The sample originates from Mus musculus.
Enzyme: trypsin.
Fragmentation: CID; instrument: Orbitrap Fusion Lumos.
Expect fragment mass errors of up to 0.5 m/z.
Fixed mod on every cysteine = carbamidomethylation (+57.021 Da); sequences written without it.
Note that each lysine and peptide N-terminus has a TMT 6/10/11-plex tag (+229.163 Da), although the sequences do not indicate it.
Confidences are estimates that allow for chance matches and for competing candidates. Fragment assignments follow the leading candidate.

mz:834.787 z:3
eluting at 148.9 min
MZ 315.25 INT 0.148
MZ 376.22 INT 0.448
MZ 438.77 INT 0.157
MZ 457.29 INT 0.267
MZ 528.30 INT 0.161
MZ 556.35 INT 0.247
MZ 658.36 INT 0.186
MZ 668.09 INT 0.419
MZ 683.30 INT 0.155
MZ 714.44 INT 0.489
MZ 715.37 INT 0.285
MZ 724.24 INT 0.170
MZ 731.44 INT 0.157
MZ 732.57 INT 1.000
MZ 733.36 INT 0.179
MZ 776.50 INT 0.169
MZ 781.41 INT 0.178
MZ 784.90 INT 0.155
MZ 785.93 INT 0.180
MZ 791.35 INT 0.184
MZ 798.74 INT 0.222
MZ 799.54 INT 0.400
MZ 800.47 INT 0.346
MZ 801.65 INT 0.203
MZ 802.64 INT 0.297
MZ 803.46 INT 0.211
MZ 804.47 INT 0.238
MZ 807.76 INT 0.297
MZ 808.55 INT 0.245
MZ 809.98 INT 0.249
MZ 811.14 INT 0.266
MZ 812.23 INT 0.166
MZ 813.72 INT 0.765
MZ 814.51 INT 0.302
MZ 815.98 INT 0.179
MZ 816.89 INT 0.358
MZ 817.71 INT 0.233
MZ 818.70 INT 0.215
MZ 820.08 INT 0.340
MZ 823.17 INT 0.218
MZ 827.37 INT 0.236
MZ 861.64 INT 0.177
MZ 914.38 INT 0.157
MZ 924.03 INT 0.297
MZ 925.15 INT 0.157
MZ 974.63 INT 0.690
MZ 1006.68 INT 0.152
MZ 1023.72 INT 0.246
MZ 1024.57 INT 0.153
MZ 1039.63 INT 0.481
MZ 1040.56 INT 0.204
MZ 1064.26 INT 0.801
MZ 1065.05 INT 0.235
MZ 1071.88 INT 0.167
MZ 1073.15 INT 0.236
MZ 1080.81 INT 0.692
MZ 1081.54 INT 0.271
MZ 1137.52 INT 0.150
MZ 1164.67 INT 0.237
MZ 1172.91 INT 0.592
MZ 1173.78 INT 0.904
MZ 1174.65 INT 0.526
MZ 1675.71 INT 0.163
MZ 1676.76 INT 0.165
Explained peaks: y1 +K 376.22 | y5^2 438.77 | y9^2 668.09 | y10^2 +E 732.57 | y12 +PD 1675.71 | y16^2 1023.72 | y17^2 +N 1080.81 | b2 +IN 457.29 | b3 +V 556.35 | b5 +TG 714.44 | b6 +I 827.37 | b8 +PD 1039.63 | b13^2 813.72 | b16^2 +QTR 1006.68 | b17^2 +D 1064.26 | y4-NH3 731.44 | a1 315.25 | a3 528.30 | b5 13C 715.37 | b8 13C 1040.56 | y12 13C 1676.76
Possible identities:
1. INVTGIPDELSEEQTRDK [99%]
Modifications: only the fixed ones; Calculated monoisotopic mass: 2501.3379 Da; Residues whose order the peaks leave open: T4-G5, P7-D8, L10-E13, Q14-R16